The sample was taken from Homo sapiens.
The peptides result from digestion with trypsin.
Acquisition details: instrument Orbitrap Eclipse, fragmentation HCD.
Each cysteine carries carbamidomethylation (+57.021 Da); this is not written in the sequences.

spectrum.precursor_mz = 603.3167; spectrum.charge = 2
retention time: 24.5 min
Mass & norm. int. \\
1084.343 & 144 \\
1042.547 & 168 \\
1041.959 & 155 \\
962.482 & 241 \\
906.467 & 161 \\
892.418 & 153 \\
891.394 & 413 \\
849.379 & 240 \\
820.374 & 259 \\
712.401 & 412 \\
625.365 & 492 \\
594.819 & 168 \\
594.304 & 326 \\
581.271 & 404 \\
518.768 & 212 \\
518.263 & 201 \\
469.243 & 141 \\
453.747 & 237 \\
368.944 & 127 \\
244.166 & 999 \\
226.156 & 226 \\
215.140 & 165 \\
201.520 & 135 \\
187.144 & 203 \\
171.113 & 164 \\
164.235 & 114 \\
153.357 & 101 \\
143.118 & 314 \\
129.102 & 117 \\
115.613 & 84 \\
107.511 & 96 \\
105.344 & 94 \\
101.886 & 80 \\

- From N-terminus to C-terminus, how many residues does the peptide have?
  Residue count: 12.

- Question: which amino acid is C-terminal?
  Lysine, i.e. K.

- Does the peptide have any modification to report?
  No, nothing to report.

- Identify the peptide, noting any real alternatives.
  GIEGHSPGNLPK [99%]

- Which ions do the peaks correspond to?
  y1-H2O at 129.102, a2 at 143.118, b2 at 171.113, y2-H2O at 226.156, y2 at 244.166, y9++ at 453.747, y10++ at 518.263, y10++ iso1 at 518.768, b6 at 581.271, precursor-H2O++ at 594.304, y6 at 625.365, y7 at 712.401, b9 at 849.379, y9 at 906.467, b10 at 962.482

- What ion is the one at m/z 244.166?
  The signal at m/z 244.166 is annotated y2: the last 2 residues (PK), charge 1+.

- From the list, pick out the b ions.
  b2, b6, b9 and b10.

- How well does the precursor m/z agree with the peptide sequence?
  -1.0 ppm, based on a calculated m/z of 603.3173.